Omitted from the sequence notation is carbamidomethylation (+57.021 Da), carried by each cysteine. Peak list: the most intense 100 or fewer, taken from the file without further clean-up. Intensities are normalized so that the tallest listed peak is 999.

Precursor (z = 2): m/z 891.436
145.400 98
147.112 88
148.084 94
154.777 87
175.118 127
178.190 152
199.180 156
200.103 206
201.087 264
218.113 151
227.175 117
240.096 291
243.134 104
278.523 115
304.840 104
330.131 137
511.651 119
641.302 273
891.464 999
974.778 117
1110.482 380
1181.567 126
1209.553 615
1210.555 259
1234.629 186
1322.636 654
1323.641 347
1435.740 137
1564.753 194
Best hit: FLNEHPGGEEVLLEQA (0.90)
Mods: none | Share of listed intensity explained: 58% | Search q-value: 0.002 | Precursor neutral mass: 1780.857 Da | Cleavage: one end was not made by the enzyme | Order taken from the database: F1-H5, P6-E10, L13-E14, Q15-A16
Identified fragments:
b12	1322.64
b11	1209.55
b10	1110.48
b12 M+1	1323.64
b5	641.30
y2-NH3	201.09
b11 M+1	1210.56
y2-H2O	200.10
b14	1564.75
int(LL-CO)	199.18
y2	218.11
y3-NH3	330.13
int(LL)	227.18
int(LE)	243.13

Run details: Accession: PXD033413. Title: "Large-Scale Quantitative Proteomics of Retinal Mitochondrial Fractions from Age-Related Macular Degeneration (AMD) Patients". Organism(s): Homo sapiens. Enzyme used for proteolysis: trypsin. What were the spectra measured on? Orbitrap Fusion Lumos.